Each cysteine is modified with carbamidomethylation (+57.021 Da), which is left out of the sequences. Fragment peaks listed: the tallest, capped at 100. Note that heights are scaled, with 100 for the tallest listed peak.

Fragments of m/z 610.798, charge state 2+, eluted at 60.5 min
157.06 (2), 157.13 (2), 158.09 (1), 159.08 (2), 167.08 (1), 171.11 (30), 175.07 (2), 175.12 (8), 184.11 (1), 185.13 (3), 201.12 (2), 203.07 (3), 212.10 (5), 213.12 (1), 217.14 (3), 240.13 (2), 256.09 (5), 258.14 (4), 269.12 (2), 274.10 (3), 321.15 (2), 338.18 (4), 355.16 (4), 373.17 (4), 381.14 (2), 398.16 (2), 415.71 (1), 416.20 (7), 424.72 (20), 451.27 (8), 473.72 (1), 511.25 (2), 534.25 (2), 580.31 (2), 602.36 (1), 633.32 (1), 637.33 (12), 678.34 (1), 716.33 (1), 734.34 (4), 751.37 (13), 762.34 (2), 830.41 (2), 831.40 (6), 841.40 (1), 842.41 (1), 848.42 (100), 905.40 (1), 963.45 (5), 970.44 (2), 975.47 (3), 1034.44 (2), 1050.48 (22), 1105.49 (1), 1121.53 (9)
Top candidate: VASDPNGELYR, probability 0.99
Elemental formula: C52H81N15O19
Calculated monoisotopic mass: 1219.5833 Da
Share of listed intensity explained: 89%
Bonds covered: 10 of 10
Neutral mass: 1219.581 Da
Order not shown by the fragments: none
Ions assigned:
ion	m/z
y_1	175.12
y_2	338.18
y_3	451.27
y_4	580.31
y_5	637.33
y_6	751.37
y_7	848.42
y_7^2	424.72
y_8	963.45
y_9	1050.48
y_10	1121.53
b_2	171.11
b_3	258.14
b_4	373.17
y_1-NH3	158.09
y_2-NH3	321.15
y_6-NH3	734.34
y_7-H2O	830.41
y_7-NH3	831.40
y_7-H2O^2	415.71
y_7-NH3^2	416.20
y_8-NH3^2	473.72
b_3-H2O	240.13
b_4-H2O	355.16
int(AS)	159.08
int(SD-CO)	175.07
int(PN-CO)	184.11
int(SD)	203.07
int(PN)	212.10
int(ASD-H2O)	256.09
int(PNG)	269.12
int(ASD)	274.10
int(PNGE)	398.16
int(PNGEL)	511.25

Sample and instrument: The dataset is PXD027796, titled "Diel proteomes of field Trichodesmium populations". Conditions of this sample: organism: Trichodesmium; material: colonies of mixed morphology; setting: open ocean surface, subtropical Atlantic; extract: SDS protein extract, tryptic digest. Proteins were cut into peptides with trypsin. Which instrument? Q Exactive HF.